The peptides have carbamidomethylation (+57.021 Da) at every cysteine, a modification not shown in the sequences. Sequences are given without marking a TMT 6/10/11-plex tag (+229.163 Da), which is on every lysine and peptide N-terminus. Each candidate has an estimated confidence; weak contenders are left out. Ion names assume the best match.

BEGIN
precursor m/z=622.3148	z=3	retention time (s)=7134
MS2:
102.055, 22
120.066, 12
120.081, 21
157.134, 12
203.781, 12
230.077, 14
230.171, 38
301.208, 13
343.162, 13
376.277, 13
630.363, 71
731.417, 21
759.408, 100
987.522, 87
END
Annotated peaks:
120.07 y1
301.21 b1
630.36 b4
759.41 b5
987.52 b7
102.06 y1-H2O
731.42 a5
230.08 int(ND)
343.16 int(LND)
230.17 whole tag
Top hit: ALSEELDLALNDMTT
Confidence: highly likely
Molecular formula: C76[13C]4H134N17[15N]O30S
Calculated monoisotopic mass: 1863.9339 Da
Precursor error: -6.0 ppm
Backbone bonds with an ion: 5 of 14
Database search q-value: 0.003
From protein: Tropomyosin 2 (beta) (tpm2, Q6IQD7)
Taxon: Danio rerio
Neutral mass: 1863.923 Da
Cleavage: one end was not made by the enzyme
Residues the ladder does not order: L2-E4, L6-D7, L8-T14

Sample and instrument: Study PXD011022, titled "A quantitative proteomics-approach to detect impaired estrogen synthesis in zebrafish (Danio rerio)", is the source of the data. Origin (species): Danio rerio. The sample: material: liver; time: 21 days exposure. Enzyme: trypsin. Source instrument: Q Exactive.